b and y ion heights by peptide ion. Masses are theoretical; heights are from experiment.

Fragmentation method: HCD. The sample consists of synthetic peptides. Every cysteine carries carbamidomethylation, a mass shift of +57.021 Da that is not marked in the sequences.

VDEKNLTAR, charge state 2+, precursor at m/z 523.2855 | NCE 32
peak 175.119 / 310 = y1
peak 215.103 / 280 = b2
peak 347.204 / 280 = y3
peak 351.716 / 170 = y6^2
peak 416.238 / 500 = y7^2
peak 460.288 / 420 = y4
peak 473.751 / 589 = y8^2
peak 574.331 / 999 = y5
peak 702.426 / 410 = y6
peak 831.468 / 450 = y7
peak 946.495 / 280 = y8

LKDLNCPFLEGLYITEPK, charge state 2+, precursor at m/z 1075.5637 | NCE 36
peak 147.113 / 200 = y1
peak 242.186 / 110 = b2
peak 244.166 / 999 = y2
peak 357.213 / 300 = b3
peak 470.297 / 80 = b4
peak 474.256 / 180 = y4
peak 584.340 / 90 = b5
peak 587.340 / 130 = y5
peak 744.371 / 60 = b6
peak 750.403 / 120 = y6
peak 920.509 / 150 = y8
peak 988.492 / 60 = b8
peak 1049.551 / 80 = y9
peak 1101.576 / 40 = b9
peak 1162.635 / 60 = y10
peak 1287.640 / 60 = b11
peak 1400.724 / 70 = b12
peak 1406.757 / 180 = y12

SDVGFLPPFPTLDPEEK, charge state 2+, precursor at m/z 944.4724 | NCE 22
peak 359.156 / 20 = b4
peak 502.251 / 90 = y4
peak 506.225 / 160 = b5
peak 617.278 / 20 = y5
peak 619.309 / 559 = b6
peak 635.322 / 390 = y11^2
peak 691.864 / 60 = y12^2
peak 716.361 / 30 = b7
peak 793.909 / 20 = y14^2
peak 843.443 / 20 = y15^2
peak 928.462 / 70 = y8
peak 960.483 / 30 = b9
peak 1172.583 / 50 = y10
peak 1269.636 / 999 = y11
peak 1382.720 / 70 = y12
peak 1386.694 / 20 = b13

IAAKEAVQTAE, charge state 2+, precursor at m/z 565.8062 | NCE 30
peak 148.060 / 841 = y1
peak 185.128 / 631 = b2
peak 219.098 / 999 = y2
peak 256.166 / 131 = b3
peak 320.145 / 342 = y3
peak 406.237 / 473 = b8^2
peak 448.204 / 79 = y4
peak 456.761 / 473 = b9^2
peak 513.303 / 105 = b5
peak 547.272 / 53 = y5
peak 584.340 / 289 = b6
peak 683.409 / 710 = b7
peak 811.467 / 605 = b8
peak 875.447 / 105 = y8
peak 912.515 / 342 = b9
peak 946.484 / 263 = y9
peak 983.552 / 105 = b10
peak 1017.521 / 158 = y10

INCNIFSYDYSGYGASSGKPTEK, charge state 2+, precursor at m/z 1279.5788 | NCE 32
peak 228.134 / 380 = b2
peak 377.203 / 120 = y3
peak 388.165 / 819 = b3
peak 474.256 / 999 = y4
peak 502.208 / 979 = b4
peak 602.351 / 170 = y5
peak 615.292 / 330 = b5
peak 659.372 / 270 = y6
peak 746.404 / 350 = y7
peak 762.360 / 210 = b6
peak 833.436 / 330 = y8
peak 961.495 / 480 = y10
peak 1124.558 / 180 = y11
peak 1181.580 / 310 = y12
peak 1268.612 / 300 = y13
peak 1431.675 / 400 = y14
peak 1546.702 / 360 = y15
peak 1709.765 / 400 = y16
peak 1796.797 / 280 = y17
peak 1943.866 / 270 = y18

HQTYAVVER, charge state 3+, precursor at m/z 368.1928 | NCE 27
peak 175.119 / 360 = y1
peak 202.119 / 60 = y3^2
peak 251.653 / 60 = y4^2
peak 266.125 / 340 = b2
peak 304.162 / 360 = y2
peak 367.172 / 340 = b3
peak 403.230 / 999 = y3
peak 502.298 / 500 = y4
peak 530.236 / 220 = b4
peak 573.336 / 240 = y5
peak 601.273 / 430 = b5
peak 700.341 / 40 = b6

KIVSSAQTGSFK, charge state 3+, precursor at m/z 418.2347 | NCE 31
peak 147.113 / 410 = y1
peak 242.186 / 60 = b2
peak 270.145 / 40 = y5^2
peak 293.682 / 20 = b6^2
peak 294.181 / 420 = y2
peak 341.255 / 160 = b3
peak 381.213 / 280 = y3
peak 428.287 / 100 = b4
peak 438.235 / 689 = y4
peak 515.319 / 549 = b5
peak 539.282 / 999 = y5
peak 586.356 / 360 = b6
peak 667.341 / 200 = y6
peak 714.414 / 110 = b7
peak 738.378 / 30 = y7

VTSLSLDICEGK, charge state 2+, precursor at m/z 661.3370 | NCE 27
peak 201.123 / 460 = b2
peak 204.134 / 70 = y2
peak 288.155 / 120 = b3
peak 333.177 / 50 = y3
peak 401.239 / 40 = b4
peak 461.221 / 20 = y8^2
peak 488.271 / 30 = b5
peak 493.208 / 190 = y4
peak 517.763 / 40 = y9^2
peak 561.279 / 50 = y10^2
peak 601.356 / 20 = b6
peak 606.292 / 160 = y5
peak 611.803 / 70 = y11^2
peak 716.383 / 30 = b7
peak 721.319 / 380 = y6
peak 834.403 / 340 = y7
peak 921.435 / 999 = y8
peak 1034.519 / 230 = y9
peak 1121.551 / 799 = y10
peak 1222.598 / 140 = y11

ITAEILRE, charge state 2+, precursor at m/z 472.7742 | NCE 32
peak 215.139 / 160 = b2
peak 304.162 / 50 = y2
peak 415.219 / 30 = b4
peak 416.232 / 10 = y7^2
peak 417.246 / 110 = y3
peak 530.330 / 250 = y4
peak 659.372 / 280 = y5
peak 730.409 / 999 = y6
peak 831.457 / 719 = y7

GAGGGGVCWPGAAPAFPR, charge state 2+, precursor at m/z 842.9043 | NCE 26
peak 175.119 / 10 = y1
peak 272.172 / 130 = y2
peak 300.130 / 10 = b5
peak 357.152 / 30 = b6
peak 419.240 / 30 = y3
peak 456.220 / 80 = b7
peak 535.283 / 10 = y10^2
peak 587.330 / 320 = y5
peak 615.298 / 20 = y11^2
peak 616.251 / 80 = b8
peak 658.367 / 120 = y6
peak 729.404 / 30 = y7
peak 750.364 / 10 = y15^2
peak 778.875 / 40 = y16^2
peak 786.426 / 70 = y8
peak 802.330 / 190 = b9
peak 883.478 / 999 = y9
peak 899.383 / 20 = b10
peak 1027.441 / 40 = b12
peak 1069.558 / 190 = y10
peak 1098.479 / 90 = b13
peak 1229.588 / 260 = y11
peak 1328.657 / 20 = y12
peak 1385.678 / 20 = y13
peak 1413.637 / 30 = b16

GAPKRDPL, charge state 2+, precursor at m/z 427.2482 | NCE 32
peak 129.066 / 80 = b2
peak 229.155 / 310 = y2
peak 313.174 / 30 = b6^2
peak 314.692 / 10 = y5^2
peak 354.214 / 50 = b4
peak 363.219 / 999 = y6^2
peak 398.737 / 50 = y7^2
peak 500.283 / 90 = y4
peak 625.342 / 120 = b6
peak 628.378 / 210 = y5
peak 725.430 / 380 = y6

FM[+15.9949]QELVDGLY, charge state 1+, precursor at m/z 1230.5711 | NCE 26
peak 295.111 / 190 = b2
peak 423.170 / 340 = b3
peak 467.214 / 20 = y4
peak 552.212 / 829 = b4
peak 566.282 / 40 = y5
peak 665.296 / 999 = b5
peak 679.366 / 110 = y6
peak 764.365 / 949 = b6
peak 808.409 / 60 = y7
peak 879.392 / 390 = b7
peak 936.413 / 430 = b8
peak 1049.497 / 709 = b9